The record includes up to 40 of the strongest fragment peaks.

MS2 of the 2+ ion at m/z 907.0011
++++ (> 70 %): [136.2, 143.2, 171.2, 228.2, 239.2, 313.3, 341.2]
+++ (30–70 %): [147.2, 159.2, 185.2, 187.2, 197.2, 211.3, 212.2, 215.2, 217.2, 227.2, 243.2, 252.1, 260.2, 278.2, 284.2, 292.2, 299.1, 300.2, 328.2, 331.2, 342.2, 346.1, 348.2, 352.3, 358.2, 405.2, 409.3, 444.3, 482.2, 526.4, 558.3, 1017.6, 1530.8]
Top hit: GLLGLEDVTDELNIALK (prob. 0.99)
Precursor mass error: -0.2 ppm; Intensity explained: 32%; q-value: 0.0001; Taxon: Apis mellifera; Order not shown by the fragments: G1-L2, L5-N13
Fragment ions: 147.2: y(1) +K, 260.2: y(2) +L, 331.2: y(3) +A, 444.3: y(4) +I, 171.2: b(2) +GL, 284.2: b(3) +L, 341.2: b(4) +G, 143.2: a(2), 313.3: y(3)-H2O or a(4), 558.3: y(5) or y(10)++

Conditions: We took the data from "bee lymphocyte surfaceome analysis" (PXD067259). Organism of origin: Apis mellifera. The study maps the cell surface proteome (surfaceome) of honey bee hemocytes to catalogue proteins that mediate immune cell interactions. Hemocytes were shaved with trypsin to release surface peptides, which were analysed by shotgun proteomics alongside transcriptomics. The peptides result from digestion with trypsin. Fragmentation: HCD; instrument: Orbitrap Exploris 240. Fragment masses are of low resolution, good to about 0.5 m/z.